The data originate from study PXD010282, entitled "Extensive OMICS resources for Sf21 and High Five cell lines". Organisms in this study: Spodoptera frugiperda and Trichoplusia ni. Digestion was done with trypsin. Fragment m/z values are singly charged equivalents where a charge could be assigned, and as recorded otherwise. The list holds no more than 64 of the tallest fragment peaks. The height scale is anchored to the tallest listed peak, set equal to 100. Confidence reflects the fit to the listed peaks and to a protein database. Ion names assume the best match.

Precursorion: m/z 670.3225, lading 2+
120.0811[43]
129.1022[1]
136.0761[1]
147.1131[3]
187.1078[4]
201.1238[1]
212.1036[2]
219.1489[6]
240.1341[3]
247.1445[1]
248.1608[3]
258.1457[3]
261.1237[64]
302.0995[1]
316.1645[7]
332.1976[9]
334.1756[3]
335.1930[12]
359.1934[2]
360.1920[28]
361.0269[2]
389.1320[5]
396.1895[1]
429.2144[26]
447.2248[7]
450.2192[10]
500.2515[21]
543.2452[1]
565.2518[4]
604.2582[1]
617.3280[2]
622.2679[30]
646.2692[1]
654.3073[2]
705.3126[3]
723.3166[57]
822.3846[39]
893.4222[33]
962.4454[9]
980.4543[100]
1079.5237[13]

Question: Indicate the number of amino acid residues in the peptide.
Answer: It contains 13 residues.

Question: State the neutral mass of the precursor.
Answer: 1338.630 Da, found by subtracting 1.00728 from the m/z and multiplying the difference by 2.

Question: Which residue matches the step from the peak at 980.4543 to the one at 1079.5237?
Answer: Measured gap 99.0694 versus residue mass 99.0684: a match to valine (V).

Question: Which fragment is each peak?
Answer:
  147.1131 y1 +K
  248.1608 y2 +T
  335.1930 y3 +S
  450.2192 y4 +D
  565.2518 y5 +D
  622.2679 y6 +G
  723.3166 y7 +T
  822.3846 y8 +V
  893.4222 y9 +A
  980.4543 y10 +S
  1079.5237 y11 +V
  261.1237 b2 +(ac)-AF
  360.1920 b3 +V
  447.2248 b4 +S
  617.3280 b6 +AV
  129.1022 y1-18
  604.2582 y6-18
  705.3126 y7-18
  962.4454 y10-18
  429.2144 b4-18
  500.2515 b5-18
  332.1976 a3
  187.1078 int(VS)
  201.1238 int(VT)
  219.1489 int(FV-28)
  240.1341 int(VSA-18)
  247.1445 int(FV)
  258.1457 int(VSA)
  316.1645 int(FVS-18)
  334.1756 int(FVS)
  359.1934 int(SAVT)
  389.1320 int(TGDD)
  120.0811 F immonium

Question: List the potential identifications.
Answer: (ac)-AFVSAVTGDDSTK, confident, 99%

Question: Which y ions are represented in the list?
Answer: y1, y2, y3, y4, y5, y6, y7, y8, y9, y10 and y11.

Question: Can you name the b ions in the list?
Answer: b2, b3, b4 and b6.

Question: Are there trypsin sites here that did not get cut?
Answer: None were missed.